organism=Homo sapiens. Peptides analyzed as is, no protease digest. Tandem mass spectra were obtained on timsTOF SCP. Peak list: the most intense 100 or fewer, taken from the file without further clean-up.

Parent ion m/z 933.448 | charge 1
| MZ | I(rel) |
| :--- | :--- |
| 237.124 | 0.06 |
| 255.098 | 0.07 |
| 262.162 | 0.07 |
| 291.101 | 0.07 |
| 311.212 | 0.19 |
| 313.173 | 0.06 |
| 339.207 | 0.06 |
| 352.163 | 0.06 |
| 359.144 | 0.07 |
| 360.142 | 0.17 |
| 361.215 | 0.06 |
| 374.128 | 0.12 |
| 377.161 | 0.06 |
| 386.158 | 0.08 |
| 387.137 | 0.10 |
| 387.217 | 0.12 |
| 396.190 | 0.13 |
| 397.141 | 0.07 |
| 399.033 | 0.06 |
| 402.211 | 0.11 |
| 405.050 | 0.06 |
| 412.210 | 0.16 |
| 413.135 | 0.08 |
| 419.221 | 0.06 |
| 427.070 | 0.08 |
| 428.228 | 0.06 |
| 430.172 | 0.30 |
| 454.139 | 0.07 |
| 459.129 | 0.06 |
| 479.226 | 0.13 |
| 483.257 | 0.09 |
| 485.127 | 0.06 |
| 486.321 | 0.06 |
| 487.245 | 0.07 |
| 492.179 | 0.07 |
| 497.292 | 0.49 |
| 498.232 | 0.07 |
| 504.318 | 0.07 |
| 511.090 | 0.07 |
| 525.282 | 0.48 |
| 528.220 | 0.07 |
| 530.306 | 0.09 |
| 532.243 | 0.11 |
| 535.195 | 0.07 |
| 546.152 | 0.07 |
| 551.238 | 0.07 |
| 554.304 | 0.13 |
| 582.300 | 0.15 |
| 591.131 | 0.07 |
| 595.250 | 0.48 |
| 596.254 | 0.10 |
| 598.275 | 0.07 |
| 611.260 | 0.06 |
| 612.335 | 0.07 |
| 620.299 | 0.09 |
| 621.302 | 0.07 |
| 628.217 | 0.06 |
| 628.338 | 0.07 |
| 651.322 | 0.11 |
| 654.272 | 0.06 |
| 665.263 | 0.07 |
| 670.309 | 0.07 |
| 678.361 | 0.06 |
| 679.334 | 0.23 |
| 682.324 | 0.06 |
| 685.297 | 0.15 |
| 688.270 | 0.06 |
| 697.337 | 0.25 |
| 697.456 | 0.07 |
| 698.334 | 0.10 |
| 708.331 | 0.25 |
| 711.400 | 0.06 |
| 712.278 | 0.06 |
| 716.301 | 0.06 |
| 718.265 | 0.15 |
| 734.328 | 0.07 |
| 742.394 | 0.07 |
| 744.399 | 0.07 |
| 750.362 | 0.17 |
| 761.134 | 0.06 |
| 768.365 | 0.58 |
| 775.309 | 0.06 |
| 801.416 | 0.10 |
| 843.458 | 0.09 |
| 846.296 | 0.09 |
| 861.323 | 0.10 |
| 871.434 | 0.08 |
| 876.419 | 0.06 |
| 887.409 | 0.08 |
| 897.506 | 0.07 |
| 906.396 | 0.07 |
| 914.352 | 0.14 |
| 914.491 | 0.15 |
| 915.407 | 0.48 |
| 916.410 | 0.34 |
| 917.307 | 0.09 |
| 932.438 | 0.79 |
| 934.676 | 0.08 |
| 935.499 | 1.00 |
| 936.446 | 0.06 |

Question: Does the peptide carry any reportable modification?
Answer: No, nothing to report.

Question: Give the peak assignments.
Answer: 237.124 y2+ +AF, 595.250 y5+ +WGD, 708.331 y6+ +L, 876.419 y8+ +PA, 339.207 b4+, 525.282 b5+ +W, 582.300 b6+ +G, 697.337 b7+ +D, 768.365 b8+ +A, 679.334 b7-H2O+, 750.362 b8-H2O+, 311.212 a4+, 497.292 a5+, 554.304 a6+, 915.407 prec-H2O+, 428.228 int ALWG, 430.172 int WGDA, 596.254 y5+ isotope, 698.334 b7+ isotope, 916.410 prec-H2O+ isotope

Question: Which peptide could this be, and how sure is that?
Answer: GPALWGDAF
Confidence: high, 99%

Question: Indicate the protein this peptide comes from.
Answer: Protein NipSnap homolog 3A (NIPSNAP3A, Q9UFN0), residues 157 to 165 (shared; other genes: 1).

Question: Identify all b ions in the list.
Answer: b4, b5, b6, b7 and b8.